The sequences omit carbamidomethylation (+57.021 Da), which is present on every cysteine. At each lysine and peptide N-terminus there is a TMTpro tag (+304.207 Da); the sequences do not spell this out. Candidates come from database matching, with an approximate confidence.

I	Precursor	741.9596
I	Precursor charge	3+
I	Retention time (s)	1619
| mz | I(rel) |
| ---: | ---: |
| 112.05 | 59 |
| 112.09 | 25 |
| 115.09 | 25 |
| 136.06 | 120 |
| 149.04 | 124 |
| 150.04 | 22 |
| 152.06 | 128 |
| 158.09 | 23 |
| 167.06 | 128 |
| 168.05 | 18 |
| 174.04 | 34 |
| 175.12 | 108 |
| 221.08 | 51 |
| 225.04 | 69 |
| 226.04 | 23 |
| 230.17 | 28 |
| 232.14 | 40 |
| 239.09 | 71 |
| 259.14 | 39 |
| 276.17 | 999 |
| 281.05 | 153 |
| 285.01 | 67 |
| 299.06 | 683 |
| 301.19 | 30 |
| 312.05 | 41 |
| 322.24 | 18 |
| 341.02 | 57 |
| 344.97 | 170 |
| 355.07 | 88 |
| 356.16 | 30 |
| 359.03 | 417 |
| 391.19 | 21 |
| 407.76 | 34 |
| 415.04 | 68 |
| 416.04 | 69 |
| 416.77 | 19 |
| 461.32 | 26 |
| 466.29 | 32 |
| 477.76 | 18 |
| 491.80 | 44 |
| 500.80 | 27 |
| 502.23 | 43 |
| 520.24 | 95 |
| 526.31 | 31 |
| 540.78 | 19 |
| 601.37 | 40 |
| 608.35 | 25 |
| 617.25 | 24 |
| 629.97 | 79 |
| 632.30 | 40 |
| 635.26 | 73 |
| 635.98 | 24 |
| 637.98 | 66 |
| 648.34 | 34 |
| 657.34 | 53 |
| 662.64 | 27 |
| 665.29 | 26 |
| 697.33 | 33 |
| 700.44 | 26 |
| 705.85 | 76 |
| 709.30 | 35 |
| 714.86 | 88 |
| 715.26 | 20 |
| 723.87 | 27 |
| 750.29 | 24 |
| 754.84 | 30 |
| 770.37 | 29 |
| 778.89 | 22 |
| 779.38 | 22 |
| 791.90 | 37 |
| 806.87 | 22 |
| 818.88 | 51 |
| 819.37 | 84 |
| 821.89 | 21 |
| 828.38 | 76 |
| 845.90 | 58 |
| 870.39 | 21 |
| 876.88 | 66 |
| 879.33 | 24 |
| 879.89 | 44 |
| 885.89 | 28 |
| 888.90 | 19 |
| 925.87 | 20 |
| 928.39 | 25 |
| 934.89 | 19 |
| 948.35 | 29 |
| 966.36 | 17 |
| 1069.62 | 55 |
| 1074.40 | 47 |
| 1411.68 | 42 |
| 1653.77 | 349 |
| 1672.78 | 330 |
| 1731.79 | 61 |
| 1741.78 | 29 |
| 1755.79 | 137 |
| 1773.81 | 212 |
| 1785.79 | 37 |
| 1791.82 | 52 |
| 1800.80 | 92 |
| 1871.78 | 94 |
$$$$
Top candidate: RAS(ph)VRGS(ph)S(ph)EDDEDTR
Estimated confidence: 0.95
Other contenders: nothing close
Mods: phosphorylation on S3, phosphorylation on S7 and phosphorylation on S8
Chemical formula: C71[13C]7H134N25[15N]2O42P3
Monoisotopic mass: 2222.8568 Da
Precursor error: +0.1 ppm
Bonds covered: 9 of 14
From protein: LEM domain-containing protein 2 (Lemd2, Q6DVA0)
Protein positions: 143-157
Organism: Mus musculus
Stretches of unproven order: A2-R5, G6-S8
Ions assigned: 175.12 y1 | 276.17 y2 | 391.19 y3 | 520.24 y4 | 635.26 y5 | 750.29 y6 | 879.33 y7 | 461.32 b1 | 477.76 b5++ | 158.09 y1-NH3 | 259.14 y2-NH3 | 502.23 y4-H2O | 617.25 y5-H2O | 948.35 y8-H3PO4 | 601.37 b3-H3PO4 | 301.19 b3-H3PO4++ | 700.44 b4-H3PO4 | 540.78 b7-H3PO4++ | 925.87 b13-H3PO4++ | 709.30 precursor-H3PO4+++ | 112.09 immonium R-NH3

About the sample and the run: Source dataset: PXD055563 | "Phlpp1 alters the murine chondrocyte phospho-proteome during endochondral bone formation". Species: Mus musculus. Conditions of this sample: material: chondrocytes; extract: phosphopeptide enriched (Fe-NTA); fraction: 07. The sample was digested using trypsin. Spectra were acquired on Orbitrap Fusion Lumos.